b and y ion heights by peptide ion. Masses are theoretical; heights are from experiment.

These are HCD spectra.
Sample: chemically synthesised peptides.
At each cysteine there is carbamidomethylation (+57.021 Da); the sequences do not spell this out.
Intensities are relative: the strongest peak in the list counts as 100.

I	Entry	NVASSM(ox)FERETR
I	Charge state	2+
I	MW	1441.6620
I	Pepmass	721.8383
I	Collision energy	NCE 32
Ion m/z, rel. int. %, Ion
175.119, 30, y1
214.119, 39, b2
276.167, 100, y2
285.156, 15, b3
372.188, 4, b4
405.209, 9, y3
419.214, 4, y6 2+
561.310, 15, y4
579.764, 5, y9 2+
1167.510, 23, b10
1268.558, 7, b11
END

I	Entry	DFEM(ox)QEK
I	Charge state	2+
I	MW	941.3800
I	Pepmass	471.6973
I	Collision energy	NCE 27
Ion m/z, rel. int. %, Ion
147.113, 18, y1
263.103, 20, b2
276.155, 5, y2
392.145, 2, b3
404.214, 8, y3
414.184, 14, y6 2+
551.249, 35, y4
680.292, 100, y5
827.360, 2, y6
END

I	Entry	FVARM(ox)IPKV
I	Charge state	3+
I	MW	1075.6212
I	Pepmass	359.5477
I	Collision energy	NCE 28
Ion m/z, rel. int. %, Ion
118.086, 14, y1
172.121, 1, y3 2+
237.645, 1, b4 2+
246.181, 16, y2
247.144, 12, b2
311.163, 2, b5 2+
343.234, 36, y3
367.705, 1, b6 2+
380.231, 2, y6 2+
415.749, 100, y7 2+
465.284, 57, y8 2+
621.318, 7, b5
734.402, 6, b6
759.455, 1, y6
830.492, 3, y7
END

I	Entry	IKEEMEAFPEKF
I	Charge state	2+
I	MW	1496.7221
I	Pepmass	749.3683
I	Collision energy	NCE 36
Ion m/z, rel. int. %, Ion
166.086, 3, y1
242.186, 19, b2
294.181, 74, y2
371.229, 19, b3
423.224, 9, y3
434.216, 1, y7 2+
500.271, 4, b4
520.277, 100, y4
631.312, 4, b5
667.345, 18, y5
692.826, 3, y11 2+
738.382, 7, y6
760.355, 3, b6
831.392, 8, b7
867.425, 4, y7
978.460, 9, b8
998.465, 5, y8
1075.513, 1, b9
1127.508, 5, y9
1204.555, 1, b10
1256.550, 9, y10
1384.645, 1, y11
END